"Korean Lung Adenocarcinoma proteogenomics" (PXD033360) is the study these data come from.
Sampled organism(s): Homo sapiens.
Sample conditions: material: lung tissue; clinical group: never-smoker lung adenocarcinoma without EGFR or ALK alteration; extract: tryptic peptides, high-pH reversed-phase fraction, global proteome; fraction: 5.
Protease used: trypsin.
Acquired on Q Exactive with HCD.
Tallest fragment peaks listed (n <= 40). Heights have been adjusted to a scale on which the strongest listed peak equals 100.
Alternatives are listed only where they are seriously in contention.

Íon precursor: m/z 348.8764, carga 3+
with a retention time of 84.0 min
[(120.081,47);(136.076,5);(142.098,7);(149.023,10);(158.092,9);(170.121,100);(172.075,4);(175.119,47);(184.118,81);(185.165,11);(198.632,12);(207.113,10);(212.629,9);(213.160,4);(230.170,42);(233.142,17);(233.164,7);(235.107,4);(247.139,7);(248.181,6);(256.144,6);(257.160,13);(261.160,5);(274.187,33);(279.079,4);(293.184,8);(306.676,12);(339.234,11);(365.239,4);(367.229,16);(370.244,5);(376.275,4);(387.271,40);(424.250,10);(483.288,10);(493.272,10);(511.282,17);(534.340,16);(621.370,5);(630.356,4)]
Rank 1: [+229.1629]-HGSFLVR (firm, 99%)
Mods: a TMT 6/10/11-plex tag on the N-terminus
Share of listed intensity explained: 71%
Cleavages seen: 6 of 6
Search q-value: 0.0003
Precursor neutral mass: 1043.607 Da
Order not shown by the fragments: none
Fragment annotation: 120.081 -> imm(F); 158.092 -> y(1)-NH3; 175.119 -> y(1); 184.118 -> b(1)²⁺; 185.165 -> internal-LV-CO; 207.113 -> internal-SF-CO; 212.629 -> b(2)²⁺; 213.160 -> internal-LV; 230.170 -> tag ion; 233.164 -> internal-FL-CO; 235.107 -> internal-SF; 247.139 -> b(3)-H2O²⁺; 256.144 -> b(3)²⁺; 257.160 -> y(2)-NH3; 261.160 -> internal-FL; 274.187 -> y(2); 339.234 -> a(1); 367.229 -> b(1); 370.244 -> y(3)-NH3; 387.271 -> y(3); 424.250 -> b(2); 483.288 -> a(3); 493.272 -> b(3)-H2O; 511.282 -> b(3); 534.340 -> y(4); 621.370 -> y(5)